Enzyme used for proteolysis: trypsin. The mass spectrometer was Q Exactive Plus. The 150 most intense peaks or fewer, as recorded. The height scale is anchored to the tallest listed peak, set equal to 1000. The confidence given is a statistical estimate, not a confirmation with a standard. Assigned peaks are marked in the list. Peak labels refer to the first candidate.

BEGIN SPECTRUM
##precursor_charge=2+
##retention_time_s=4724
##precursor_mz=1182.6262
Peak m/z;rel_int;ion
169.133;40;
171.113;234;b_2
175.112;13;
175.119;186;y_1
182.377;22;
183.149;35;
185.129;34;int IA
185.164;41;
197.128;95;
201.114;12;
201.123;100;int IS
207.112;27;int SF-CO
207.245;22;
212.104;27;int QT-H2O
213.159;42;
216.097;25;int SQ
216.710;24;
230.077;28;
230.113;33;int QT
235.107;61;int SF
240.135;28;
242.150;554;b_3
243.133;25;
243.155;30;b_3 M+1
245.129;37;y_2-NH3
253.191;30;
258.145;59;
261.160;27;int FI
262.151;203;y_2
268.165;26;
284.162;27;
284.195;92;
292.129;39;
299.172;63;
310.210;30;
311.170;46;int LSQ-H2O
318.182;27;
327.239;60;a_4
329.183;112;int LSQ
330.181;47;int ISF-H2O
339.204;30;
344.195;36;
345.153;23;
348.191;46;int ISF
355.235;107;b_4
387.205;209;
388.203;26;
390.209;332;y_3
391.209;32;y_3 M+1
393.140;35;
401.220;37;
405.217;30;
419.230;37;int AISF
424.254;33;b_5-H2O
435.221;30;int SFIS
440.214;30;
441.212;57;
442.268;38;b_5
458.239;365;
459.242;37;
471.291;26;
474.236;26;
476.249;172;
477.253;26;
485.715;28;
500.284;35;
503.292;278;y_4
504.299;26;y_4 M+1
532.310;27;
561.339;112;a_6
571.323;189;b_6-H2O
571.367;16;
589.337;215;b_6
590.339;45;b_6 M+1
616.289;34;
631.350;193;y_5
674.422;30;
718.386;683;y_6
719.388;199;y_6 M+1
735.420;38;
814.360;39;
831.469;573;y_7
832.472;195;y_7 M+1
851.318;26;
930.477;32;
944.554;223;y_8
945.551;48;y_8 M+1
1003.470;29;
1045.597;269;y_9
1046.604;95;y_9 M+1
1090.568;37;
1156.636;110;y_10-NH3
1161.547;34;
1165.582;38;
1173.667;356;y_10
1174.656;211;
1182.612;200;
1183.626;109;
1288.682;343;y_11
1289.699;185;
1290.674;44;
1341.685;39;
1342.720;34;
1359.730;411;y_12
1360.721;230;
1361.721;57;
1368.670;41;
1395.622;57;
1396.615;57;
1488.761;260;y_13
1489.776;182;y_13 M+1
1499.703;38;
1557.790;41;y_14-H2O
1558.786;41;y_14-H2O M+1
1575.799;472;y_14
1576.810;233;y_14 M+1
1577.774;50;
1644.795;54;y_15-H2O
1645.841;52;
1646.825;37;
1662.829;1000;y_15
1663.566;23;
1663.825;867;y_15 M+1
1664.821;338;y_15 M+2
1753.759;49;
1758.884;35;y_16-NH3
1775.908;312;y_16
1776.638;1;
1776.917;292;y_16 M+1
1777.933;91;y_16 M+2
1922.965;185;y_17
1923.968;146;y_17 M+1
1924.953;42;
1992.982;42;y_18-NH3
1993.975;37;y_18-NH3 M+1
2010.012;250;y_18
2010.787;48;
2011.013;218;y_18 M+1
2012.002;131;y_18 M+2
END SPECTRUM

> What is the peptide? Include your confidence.
GIAISFISSEADQTILSQIQSR
Probability correct: 0.99

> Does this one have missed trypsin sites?
Count: 0.

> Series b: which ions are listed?
b2, b3, b4, b5 and b6.